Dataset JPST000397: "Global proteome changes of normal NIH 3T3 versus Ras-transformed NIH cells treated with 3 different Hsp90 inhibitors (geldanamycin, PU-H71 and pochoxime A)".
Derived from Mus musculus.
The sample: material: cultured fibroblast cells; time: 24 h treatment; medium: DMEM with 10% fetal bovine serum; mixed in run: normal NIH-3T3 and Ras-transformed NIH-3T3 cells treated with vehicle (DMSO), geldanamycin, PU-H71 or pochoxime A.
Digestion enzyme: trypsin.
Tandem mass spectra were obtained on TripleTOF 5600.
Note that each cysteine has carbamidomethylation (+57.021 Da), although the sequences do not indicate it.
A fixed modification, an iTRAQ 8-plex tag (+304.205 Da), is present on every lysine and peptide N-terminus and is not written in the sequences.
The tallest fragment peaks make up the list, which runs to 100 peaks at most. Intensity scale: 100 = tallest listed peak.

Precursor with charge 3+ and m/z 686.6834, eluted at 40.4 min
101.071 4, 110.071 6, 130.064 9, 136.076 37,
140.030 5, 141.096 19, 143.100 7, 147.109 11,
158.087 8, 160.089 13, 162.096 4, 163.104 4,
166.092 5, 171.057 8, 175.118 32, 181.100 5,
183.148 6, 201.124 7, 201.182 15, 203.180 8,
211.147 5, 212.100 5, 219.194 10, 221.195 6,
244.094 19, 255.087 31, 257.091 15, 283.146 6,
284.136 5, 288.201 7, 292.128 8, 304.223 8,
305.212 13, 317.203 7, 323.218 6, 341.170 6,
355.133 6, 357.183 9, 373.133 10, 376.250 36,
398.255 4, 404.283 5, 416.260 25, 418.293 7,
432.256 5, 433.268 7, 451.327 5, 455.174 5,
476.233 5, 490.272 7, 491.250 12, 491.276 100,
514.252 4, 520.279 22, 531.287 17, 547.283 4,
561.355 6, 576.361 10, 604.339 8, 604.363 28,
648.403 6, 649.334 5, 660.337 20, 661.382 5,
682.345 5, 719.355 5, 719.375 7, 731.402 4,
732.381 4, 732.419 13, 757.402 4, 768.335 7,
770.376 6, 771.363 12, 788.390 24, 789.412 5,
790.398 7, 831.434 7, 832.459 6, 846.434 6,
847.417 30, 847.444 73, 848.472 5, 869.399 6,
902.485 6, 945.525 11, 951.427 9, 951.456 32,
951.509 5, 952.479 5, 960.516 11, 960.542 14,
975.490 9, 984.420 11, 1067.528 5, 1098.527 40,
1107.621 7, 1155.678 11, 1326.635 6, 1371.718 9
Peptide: ADIQDIFYQEDQIR 99%
Chemical formula: C84[13C]7H140N23[15N]O30
Precursor mass error: -4.3 ppm
Explained intensity: 50%
Bond coverage: 13 of 13
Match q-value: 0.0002
Source protein: Small ribosomal subunit protein mS23 (Mrps23, Q8VE22)
Taxon: Mus musculus
Neutral mass: 2057.028 Da
Residues the ladder does not order: none
Peaks accounted for:
mz,ion
175.118,y1
288.201,y2
416.260,y3
531.287,y4
660.337,y5
788.390,y6
951.456,y7
476.233,y7++
1098.527,y8
1326.635,y10
376.250,b1
491.276,b2
604.363,b3
732.419,b4
847.444,b5
960.542,b6
770.376,y6-H2O
771.363,y6-NH3
576.361,a3
244.094,internal QD
292.128,internal YQ
373.133,internal QED
101.071,imm Q
136.076,imm Y
305.212,intact tag